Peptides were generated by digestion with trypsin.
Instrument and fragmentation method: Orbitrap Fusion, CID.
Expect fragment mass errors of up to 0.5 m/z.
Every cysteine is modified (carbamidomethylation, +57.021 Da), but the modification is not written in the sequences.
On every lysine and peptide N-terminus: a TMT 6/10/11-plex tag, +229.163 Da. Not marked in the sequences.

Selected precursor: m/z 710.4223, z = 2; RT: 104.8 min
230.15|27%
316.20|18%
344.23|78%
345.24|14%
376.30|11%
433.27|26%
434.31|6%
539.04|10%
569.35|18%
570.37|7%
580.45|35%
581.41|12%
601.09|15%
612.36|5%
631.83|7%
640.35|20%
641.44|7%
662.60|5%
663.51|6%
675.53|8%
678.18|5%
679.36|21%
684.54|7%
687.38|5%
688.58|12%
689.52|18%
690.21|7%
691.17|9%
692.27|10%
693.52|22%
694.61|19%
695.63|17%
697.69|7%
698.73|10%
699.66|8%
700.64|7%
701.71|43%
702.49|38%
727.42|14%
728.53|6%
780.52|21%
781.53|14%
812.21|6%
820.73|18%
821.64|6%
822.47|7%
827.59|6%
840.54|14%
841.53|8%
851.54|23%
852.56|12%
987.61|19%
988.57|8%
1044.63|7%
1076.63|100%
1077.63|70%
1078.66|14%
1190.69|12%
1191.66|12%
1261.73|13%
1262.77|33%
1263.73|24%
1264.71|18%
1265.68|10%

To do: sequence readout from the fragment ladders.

For the precursor at m/z 710.4223 in charge state 2+, the neutral mass is 1418.830 Da.

The y ions, taken from the C-terminus, build up from water plus a proton (19.018):
y1 376.30: +357.28 = K(+229.16)
y2 433.27: +56.97 = G
y3 580.45: +147.18 = F
y4 693.52: +113.07 = L/I
y5 780.52: +87.00 = S
y6 851.54: +71.02 = A
y8 1076.63: +225.09 = possibly P + Q (order not shown)
Spacing between the final y ion and MH+: 343.21 = N with the terminal +229.16

The b ions, taken from the N-terminus, build up from a proton (1.007):
b1 344.23: +343.22 = N with the terminal +229.16
b3 569.35: +225.12 = possibly P + Q (order not shown)
b4 640.35: +71.00 = A
b5 727.42: +87.07 = S
b6 840.54: +113.12 = L/I
b7 987.61: +147.07 = F
b8 1044.63: +57.02 = G
Whole peptide (MH+, less water) minus the last b ion: 357.20 = K(+229.16)

Result: N[gap 225.12]ASLFGK, incomplete where a mass is shown. I and L are not distinguished.

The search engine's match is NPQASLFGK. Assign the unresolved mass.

225.12 Da is PQ, whose residues add up to 225.111.
Calculated mass 1418.829 Da; observed 1418.830 Da.

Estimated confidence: firm, 99%
Peak identities: 376.30: y1, 433.27: y2, 580.45: y3, 693.52: y4, 780.52: y5, 851.54: y6, 1076.63: y8, 539.04: y8^2, 344.23: b1, 569.35: b3, 640.35: b4, 727.42: b5, 840.54: b6, 987.61: b7, 1044.63: b8, 675.53: y4-H2O, 822.47: b6-H2O, 316.20: a1, 612.36: a4, 701.71: p-H2O^2, 434.31: y2+i, 570.37: b3+i, 581.41: y3+i, 641.44: b4+i, 728.53: b5+i, 781.53: y5+i, 841.53: b6+i, 852.56: y6+i, 988.57: b7+i, 1077.63: y8+i